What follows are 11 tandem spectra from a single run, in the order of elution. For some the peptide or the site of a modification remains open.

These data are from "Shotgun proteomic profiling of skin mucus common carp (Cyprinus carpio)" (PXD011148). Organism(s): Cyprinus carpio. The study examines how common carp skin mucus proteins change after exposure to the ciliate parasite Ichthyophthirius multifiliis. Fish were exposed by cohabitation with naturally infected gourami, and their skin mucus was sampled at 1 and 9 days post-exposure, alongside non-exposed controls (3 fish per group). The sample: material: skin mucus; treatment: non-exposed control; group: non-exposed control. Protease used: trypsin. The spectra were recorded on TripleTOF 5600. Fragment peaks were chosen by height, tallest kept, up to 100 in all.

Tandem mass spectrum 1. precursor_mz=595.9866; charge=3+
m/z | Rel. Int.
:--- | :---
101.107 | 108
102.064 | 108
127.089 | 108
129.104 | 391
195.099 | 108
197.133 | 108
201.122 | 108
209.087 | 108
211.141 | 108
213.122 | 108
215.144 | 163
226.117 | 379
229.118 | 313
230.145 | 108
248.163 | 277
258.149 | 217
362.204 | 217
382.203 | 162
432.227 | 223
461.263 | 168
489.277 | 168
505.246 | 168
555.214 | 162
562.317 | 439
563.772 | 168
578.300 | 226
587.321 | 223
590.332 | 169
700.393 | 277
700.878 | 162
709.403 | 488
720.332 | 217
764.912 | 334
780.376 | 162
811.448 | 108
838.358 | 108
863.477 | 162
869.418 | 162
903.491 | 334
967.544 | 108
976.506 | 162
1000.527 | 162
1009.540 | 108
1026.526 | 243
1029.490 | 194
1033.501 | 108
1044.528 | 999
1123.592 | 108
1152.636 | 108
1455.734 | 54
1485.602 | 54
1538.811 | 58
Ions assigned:
248.16: y2 +TK
362.20: y3 +N
461.26: y4 +V
562.32: y5 +T
1044.53: y9
700.39: y12^2 +LNK
764.91: y13^2 +E
258.15: b3 +TGV
1538.81: b14
129.10: y1-H2O
1026.53: y9-H2O
578.30: y10-NH3^2
230.15: a3
101.11: imm K
Interpretation: TGVELNKPTHFTVNTK
Confidence: 90%
Alternatives: n/a
Chemical formula: C79H128N22O25
Precursor error: -2.3 ppm
Bond coverage: 7 of 15
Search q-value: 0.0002
Residues the ladder does not order: T1-V3, L5-K7, P8-F11, T15-K16

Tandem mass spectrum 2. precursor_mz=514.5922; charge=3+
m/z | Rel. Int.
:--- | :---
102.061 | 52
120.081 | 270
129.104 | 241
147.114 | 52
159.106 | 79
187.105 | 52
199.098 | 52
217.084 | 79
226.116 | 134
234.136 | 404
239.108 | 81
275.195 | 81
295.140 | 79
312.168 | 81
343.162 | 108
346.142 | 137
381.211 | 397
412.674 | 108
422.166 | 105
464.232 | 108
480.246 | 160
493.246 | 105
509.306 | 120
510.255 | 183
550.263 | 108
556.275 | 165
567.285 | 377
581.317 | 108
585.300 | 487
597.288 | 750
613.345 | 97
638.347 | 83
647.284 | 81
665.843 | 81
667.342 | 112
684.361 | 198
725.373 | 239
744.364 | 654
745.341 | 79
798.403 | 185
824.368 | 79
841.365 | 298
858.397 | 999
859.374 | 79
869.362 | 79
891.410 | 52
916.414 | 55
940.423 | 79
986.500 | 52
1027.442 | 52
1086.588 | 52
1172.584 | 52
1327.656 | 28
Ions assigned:
147.11: y1 +K
381.21: y3 +FS
510.26: y4 +E
597.29: y5 +S
744.36: y6 +F
858.40: y7 +N
585.30: b6
684.36: b7 +V
798.40: b8 +N
841.37: y7-NH3
940.42: y8-NH3
226.12: b2-NH3
567.29: b6-H2O
667.34: b7-NH3
464.23: b9-H2O^2
187.11: internal SV
343.16: internal PGTS
556.28: internal PGTSVN
120.08: imm F
Interpretation: KNPGTSVNFSEFSK
Confidence: 99%
Alternatives: n/a
Chemical formula: C68H104N18O23
Precursor error: +1.7 ppm
Bond coverage: 7 of 13
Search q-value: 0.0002
Residues the ladder does not order: K1-S6, F12-S13

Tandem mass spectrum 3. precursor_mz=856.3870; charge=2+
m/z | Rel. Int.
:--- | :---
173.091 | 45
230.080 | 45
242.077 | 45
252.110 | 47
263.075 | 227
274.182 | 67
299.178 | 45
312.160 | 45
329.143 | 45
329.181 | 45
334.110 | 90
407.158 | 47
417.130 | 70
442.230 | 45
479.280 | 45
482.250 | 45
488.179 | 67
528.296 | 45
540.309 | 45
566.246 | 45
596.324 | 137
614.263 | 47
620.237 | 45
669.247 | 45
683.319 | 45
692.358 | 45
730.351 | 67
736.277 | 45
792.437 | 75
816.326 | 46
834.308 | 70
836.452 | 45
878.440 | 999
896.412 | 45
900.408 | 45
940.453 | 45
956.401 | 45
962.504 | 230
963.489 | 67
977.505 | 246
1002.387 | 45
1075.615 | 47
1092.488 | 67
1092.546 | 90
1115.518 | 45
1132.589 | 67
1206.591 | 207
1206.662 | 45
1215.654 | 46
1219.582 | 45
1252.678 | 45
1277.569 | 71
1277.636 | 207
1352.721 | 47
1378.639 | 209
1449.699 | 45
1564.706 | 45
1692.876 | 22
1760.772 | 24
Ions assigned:
878.44: y7
977.51: y8 +V
1092.55: y9 +D
1206.59: y10 +N
1277.64: y11 +A
1378.64: y12 +T
1449.70: y13 +A
1564.71: y14 +D
263.08: b2 +M[+15.9949]D
334.11: b3 +A
620.24: b6 +TAN
488.18: b5-H2O
816.33: b8-H2O
173.09: internal AT
230.08: internal ND
Interpretation: M[+15.9949]DATANDVPSQYEVR
Confidence: 99%
Alternatives: n/a
Chemical formula: C70H110N20O28S
Precursor error: +4.4 ppm
Bond coverage: 8 of 14
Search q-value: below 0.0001
Residues the ladder does not order: P9-R15

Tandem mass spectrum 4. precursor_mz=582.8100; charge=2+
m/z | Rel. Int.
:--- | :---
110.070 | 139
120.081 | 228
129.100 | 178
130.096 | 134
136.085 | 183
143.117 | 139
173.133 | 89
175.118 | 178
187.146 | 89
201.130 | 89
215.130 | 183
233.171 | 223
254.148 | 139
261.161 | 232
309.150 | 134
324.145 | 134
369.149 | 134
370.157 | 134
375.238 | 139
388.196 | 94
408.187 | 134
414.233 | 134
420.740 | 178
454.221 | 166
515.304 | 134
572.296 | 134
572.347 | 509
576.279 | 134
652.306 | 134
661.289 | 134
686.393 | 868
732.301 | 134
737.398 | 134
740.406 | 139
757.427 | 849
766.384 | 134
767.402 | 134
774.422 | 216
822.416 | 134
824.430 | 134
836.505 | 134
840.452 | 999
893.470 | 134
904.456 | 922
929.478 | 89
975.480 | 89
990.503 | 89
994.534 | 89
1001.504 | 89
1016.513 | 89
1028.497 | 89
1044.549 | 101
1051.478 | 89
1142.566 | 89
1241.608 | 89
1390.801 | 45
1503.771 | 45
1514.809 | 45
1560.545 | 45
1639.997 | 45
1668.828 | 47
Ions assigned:
175.12: y1 +R
572.35: y5
686.39: y6 +N
757.43: y7 +A
904.46: y8 +M[+15.9949]
261.16: b2 +FL
990.50: b9
740.41: y7-NH3
120.08: imm F
Interpretation: FLM[+15.9949]ANGQLVR
Confidence: 75%
Alternatives: n/a

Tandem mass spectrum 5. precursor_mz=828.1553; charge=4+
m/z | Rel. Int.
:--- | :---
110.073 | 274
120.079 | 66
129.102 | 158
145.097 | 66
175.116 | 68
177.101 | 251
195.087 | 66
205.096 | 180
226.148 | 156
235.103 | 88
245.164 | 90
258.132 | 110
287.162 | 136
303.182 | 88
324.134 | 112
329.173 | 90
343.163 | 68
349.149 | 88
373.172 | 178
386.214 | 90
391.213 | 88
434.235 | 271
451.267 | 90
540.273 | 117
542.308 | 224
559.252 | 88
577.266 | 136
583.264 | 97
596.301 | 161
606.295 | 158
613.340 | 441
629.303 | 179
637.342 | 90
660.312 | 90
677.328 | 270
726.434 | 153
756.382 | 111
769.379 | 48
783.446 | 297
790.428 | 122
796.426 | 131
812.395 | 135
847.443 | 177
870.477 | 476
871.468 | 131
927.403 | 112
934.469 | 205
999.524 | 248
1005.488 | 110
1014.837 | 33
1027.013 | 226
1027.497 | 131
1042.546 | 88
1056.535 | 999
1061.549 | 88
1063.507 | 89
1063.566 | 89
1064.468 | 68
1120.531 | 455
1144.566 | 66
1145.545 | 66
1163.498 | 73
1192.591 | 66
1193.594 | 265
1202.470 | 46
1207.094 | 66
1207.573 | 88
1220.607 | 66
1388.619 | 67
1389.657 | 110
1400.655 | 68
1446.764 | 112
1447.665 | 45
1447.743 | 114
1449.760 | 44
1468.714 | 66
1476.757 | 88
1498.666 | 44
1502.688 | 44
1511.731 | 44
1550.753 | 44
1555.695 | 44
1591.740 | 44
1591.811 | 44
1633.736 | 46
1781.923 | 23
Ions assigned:
175.12: y1 +R
303.18: y3 +GA
606.30: y6 +GVM[+15.9949]
677.33: y7 +A
790.43: y8 +I
847.44: y9 +G
934.47: y10 +S
1063.51: y11 +E
1120.53: y12 +G
629.30: y13^2 +H
205.10: b2 +GF
349.15: b4 +SG
577.27: b6 +LD
1388.62: b16
1027.01: b23^2
386.21: y4-CH4SO
613.34: y7-CH4SO
660.31: y7-NH3
783.45: y9-CH4SO
870.48: y10-CH4SO
1056.54: y12-CH4SO
1193.59: y13-CH4SO
1144.57: y25-NH3^2
559.25: b6-H2O
177.10: a2
343.16: internal GLDG
373.17: internal SGLD
451.27: internal PAGPK
110.07: imm H
120.08: imm F
Interpretation: GFSGLDGAKGDTGPAGPKGEPGVHGESGIAGVM[+15.9949]GAR
Confidence: 90%
Alternatives: n/a
Chemical formula: C139H221N43O49S
Precursor error: +2.3 ppm
Bond coverage: 14 of 35
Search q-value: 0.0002
Residues the ladder does not order: G1-F2, S3-G4, L5-D6, G7-G16, P17-V23, G31-M33, G34-A35

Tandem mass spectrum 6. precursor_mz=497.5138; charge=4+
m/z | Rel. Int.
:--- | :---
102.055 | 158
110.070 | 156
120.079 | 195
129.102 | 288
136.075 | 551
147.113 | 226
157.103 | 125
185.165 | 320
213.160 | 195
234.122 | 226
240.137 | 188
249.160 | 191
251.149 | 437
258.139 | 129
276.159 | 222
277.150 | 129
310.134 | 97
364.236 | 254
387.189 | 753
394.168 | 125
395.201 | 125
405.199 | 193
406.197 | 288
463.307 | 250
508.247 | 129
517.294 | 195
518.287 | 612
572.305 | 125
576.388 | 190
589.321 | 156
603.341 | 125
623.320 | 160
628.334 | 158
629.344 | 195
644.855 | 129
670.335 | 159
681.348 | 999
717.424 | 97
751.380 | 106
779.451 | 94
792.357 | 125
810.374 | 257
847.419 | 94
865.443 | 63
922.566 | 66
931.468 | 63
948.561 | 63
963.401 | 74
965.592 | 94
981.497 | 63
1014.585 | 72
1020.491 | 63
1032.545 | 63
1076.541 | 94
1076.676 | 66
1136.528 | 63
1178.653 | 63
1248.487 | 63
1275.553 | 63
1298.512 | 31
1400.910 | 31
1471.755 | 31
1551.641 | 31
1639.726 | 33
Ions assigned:
147.11: y1 +K
276.16: y2 +E
405.20: y3 +E
518.29: y4 +I
681.35: y5 +Y
810.37: y6 +E
213.16: b2 +VI
463.31: b4 +LH
576.39: b5 +L
948.56: b8 +KED
129.10: y1-H2O
387.19: y3-H2O
1136.53: y9-H2O
644.86: b11-H2O^2
185.17: a2
251.15: internal LH
364.24: internal ILH
406.20: internal EYI
102.06: imm E
110.07: imm H
136.08: imm Y
Interpretation: VILHLKEDQTEYIEEK
Confidence: 99%
Alternatives: n/a
Chemical formula: C89H143N21O30
Precursor error: -2.5 ppm
Bond coverage: 10 of 15
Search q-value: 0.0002
Residues the ladder does not order: V1-I2, L3-H4, K6-D8, Q9-T10

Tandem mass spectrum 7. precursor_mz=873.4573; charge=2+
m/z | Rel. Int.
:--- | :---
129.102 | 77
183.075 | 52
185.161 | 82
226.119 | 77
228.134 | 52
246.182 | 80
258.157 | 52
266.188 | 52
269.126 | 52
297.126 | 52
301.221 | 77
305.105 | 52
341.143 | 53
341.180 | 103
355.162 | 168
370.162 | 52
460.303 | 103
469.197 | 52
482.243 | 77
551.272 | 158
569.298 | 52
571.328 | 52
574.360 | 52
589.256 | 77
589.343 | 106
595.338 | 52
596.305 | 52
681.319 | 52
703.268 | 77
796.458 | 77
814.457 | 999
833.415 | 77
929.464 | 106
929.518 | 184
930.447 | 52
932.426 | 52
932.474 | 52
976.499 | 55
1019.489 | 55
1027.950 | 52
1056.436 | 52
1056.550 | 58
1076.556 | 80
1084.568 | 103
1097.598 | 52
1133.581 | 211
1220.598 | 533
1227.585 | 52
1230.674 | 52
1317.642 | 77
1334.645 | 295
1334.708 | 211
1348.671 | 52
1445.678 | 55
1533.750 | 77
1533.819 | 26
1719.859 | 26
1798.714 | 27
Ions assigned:
246.18: y2 +VK
460.30: y4 +TL
589.34: y5 +E
814.46: y7 +PQ
1076.56: y9 +FD
1133.58: y10 +G
1220.60: y11 +S
1334.65: y12 +N
1533.75: y14 +AQ
932.43: b9
129.10: y1-H2O
796.46: y7-H2O
1317.64: y12-NH3
1445.68: y13-NH3
266.19: b3-H2O
596.31: b6-NH3
185.16: a2
226.12: internal PQ
341.14: internal DPQ
355.16: internal PQE
Interpretation: VLAQNSGFDPQETLVK
Confidence: 90%
Alternatives: n/a
Chemical formula: C77H124N20O26
Precursor error: +0.3 ppm
Bond coverage: 9 of 15
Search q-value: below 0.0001
Residues the ladder does not order: V1-L2, A3-Q4, F8-D9, P10-Q11, T13-L14, V15-K16

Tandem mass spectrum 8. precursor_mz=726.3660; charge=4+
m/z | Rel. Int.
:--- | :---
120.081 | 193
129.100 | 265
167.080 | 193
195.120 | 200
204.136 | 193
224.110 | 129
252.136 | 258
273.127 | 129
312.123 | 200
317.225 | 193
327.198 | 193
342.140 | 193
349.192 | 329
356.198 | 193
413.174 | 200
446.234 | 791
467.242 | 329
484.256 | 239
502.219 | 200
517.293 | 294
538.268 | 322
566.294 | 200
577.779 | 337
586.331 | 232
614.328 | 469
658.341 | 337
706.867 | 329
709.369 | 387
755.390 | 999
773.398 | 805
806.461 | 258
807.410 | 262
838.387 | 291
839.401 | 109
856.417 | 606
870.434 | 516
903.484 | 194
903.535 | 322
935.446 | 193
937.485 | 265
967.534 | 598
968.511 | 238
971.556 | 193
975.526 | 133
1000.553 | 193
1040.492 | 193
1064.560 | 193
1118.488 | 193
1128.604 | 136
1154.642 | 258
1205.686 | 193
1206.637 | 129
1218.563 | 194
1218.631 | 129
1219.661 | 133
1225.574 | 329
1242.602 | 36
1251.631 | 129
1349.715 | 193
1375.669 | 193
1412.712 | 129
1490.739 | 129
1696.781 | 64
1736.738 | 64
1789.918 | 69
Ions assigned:
204.14: y2 +GK
773.40: y7
870.43: y8 +P
484.26: y9^2 +P
1064.56: y10 +P
1218.63: y12 +PG
658.34: y13^2 +P
1412.71: y14 +P
706.87: y14^2
755.39: y15^2 +P
903.48: y19^2
856.42: b11
1040.49: b13 +PS
1225.57: b16 +GGA
1490.74: b19 +PAP
1000.55: y10-CH4SO
566.29: b7-H2O
935.45: b12-H2O
1375.67: b18-H2O
252.14: internal PPG
Interpretation: TGPVASASGGAPSGGAPAPPPPGPPPPPM[+15.9949]DLGK
Confidence: 90%
Alternatives: n/a
Chemical formula: C128H200N34O41S
Precursor error: +0.6 ppm
Bond coverage: 13 of 32
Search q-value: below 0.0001
Residues the ladder does not order: T1-A11, P12-S13, G15-A16, P17-A18, P22-G23, P27-L31, G32-K33

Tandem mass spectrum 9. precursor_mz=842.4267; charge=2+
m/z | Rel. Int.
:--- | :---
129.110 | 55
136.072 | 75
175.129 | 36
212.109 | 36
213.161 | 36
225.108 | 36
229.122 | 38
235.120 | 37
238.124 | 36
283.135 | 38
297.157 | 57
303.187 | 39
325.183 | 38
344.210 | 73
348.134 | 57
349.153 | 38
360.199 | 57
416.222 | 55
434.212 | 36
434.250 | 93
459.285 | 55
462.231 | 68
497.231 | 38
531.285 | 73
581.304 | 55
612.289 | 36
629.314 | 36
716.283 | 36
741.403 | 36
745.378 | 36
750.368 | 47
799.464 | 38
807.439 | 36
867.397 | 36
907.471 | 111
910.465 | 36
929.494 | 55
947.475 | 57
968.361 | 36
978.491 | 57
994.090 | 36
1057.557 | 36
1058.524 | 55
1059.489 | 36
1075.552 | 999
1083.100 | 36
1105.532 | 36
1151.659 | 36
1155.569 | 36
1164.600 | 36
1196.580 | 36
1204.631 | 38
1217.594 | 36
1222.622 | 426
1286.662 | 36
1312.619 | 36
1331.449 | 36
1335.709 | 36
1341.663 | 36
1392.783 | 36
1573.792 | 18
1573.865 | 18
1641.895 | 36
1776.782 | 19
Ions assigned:
531.29: y4
907.47: y7 +NYV
978.49: y8 +A
1075.55: y9 +P
1222.62: y10 +F
1335.71: y11 +L
349.15: b4
462.23: b5 +L
1057.56: y9-H2O
1058.52: y9-NH3
1204.63: y10-H2O
Interpretation: GAYGLFPANYVEVRQ
Confidence: 90%
Alternatives: n/a
Chemical formula: C78H114N20O22
Precursor error: -1.7 ppm
Bond coverage: 6 of 14
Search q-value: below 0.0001
Residues the ladder does not order: G1-G4, N9-V11, E12-Q15

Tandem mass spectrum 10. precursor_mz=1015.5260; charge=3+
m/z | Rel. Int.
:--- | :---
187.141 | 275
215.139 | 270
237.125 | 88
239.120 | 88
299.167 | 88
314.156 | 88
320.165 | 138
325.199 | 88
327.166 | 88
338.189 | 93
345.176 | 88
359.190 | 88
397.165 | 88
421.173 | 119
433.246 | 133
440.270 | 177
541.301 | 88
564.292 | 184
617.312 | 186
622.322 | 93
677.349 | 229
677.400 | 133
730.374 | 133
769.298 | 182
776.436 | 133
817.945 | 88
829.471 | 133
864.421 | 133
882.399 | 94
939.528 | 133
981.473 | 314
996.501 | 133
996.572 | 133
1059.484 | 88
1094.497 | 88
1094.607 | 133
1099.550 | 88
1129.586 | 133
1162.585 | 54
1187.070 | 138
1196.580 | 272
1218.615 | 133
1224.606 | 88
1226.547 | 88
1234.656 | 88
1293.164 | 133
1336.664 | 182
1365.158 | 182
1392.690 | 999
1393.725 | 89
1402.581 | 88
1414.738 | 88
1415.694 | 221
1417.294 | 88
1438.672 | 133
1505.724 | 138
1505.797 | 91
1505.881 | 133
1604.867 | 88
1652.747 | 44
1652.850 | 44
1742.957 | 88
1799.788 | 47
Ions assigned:
776.44: y7
996.50: y9 +GY
1196.58: y11 +AE
1505.80: y14 +IPV
1604.87: y15 +V
1129.59: y22^2
1187.07: y23^2 +D
1293.16: y25^2 +VI
1336.66: y26^2 +S
1415.69: y28^2 +TG
215.14: b2 +TL
1652.85: b17
541.30: b6-H2O
187.14: a2
345.18: internal TGSV
359.19: internal LTGS
421.17: internal AEGY
433.25: internal GYVI
Interpretation: TLTGSVIDSGDGVTHVIPVAEGYVIGSC[+57.0215]IK
Confidence: 90%
Alternatives: n/a
Chemical formula: C133H218N34O45S
Precursor error: +0.8 ppm
Bond coverage: 11 of 29
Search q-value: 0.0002
Residues the ladder does not order: T1-L2, T3-G4, V6-I7, S9-H15, P18-V19, A20-E21, G22-Y23, V24-K30

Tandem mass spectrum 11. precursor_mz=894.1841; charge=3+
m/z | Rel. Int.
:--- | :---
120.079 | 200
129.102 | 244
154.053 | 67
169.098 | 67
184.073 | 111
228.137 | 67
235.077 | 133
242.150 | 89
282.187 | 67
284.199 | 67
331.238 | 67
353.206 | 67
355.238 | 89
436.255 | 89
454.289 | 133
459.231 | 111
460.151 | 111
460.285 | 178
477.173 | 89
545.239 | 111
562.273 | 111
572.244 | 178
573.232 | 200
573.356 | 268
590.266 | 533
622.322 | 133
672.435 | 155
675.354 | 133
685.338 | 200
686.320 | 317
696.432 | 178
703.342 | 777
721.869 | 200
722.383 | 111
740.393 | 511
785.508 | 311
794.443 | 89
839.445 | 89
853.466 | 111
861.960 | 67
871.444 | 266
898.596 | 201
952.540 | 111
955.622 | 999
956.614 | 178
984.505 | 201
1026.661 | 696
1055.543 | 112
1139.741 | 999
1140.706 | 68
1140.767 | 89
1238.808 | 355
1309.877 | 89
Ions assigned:
331.24: y3 +ALK
460.29: y4 +E
573.36: y5 +L
672.44: y6 +V
785.51: y7 +I
898.60: y8 +L
955.62: y9 +G
1026.66: y10 +A
1139.74: y11 +I
1238.81: y12 +V
235.08: b2 +SM[+15.9949]
477.17: b5 +AGN
590.27: b6 +I
703.34: b7 +I
871.44: b9 +PA
984.51: b10 +I
1055.54: b11 +A
129.10: y1-H2O
460.15: b5-NH3
572.24: b6-H2O
573.23: b6-NH3
685.34: b7-H2O
686.32: b7-NH3
675.35: a7
169.10: internal PA
228.14: internal NI
242.15: internal IAG
284.20: internal AVI
Interpretation: SM[+15.9949]AGNIIPAIATTNAVIAGLIVLEALK
Confidence: 99%
Alternatives: n/a
Chemical formula: C120H210N30O36S
Precursor error: +2.2 ppm
Bond coverage: 17 of 26
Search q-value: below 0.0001
Residues the ladder does not order: S1-M2, A3-N5, P8-A9, T12-A15, A25-K27